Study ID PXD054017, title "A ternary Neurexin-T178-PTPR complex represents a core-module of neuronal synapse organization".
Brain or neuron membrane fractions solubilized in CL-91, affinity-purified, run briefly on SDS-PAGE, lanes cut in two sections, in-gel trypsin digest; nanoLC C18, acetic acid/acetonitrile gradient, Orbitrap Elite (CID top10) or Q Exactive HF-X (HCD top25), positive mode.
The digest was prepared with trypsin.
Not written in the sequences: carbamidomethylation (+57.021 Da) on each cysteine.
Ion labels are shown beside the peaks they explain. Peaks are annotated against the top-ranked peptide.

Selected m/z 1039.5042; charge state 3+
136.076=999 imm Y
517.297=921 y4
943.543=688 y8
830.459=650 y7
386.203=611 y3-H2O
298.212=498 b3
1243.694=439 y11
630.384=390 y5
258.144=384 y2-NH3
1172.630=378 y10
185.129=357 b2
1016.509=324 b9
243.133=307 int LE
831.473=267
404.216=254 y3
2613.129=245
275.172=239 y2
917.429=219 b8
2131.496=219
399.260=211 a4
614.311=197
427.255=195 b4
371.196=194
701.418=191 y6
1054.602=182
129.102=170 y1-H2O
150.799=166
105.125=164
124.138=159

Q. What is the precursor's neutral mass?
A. First m/z − 1.00728, then × 3: 3115.491 Da.

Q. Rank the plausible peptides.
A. ALLEMTEEVDYDVDSYATQLEAILEQK (confidence 99%)

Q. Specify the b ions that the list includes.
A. b2, b3, b4, b8 and b9.

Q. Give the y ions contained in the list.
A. y2, y3, y4, y5, y6, y7, y8, y10 and y11.

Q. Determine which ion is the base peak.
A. The peak at m/z 136.076 comes from imm Y, that is, the immonium ion of tyrosine.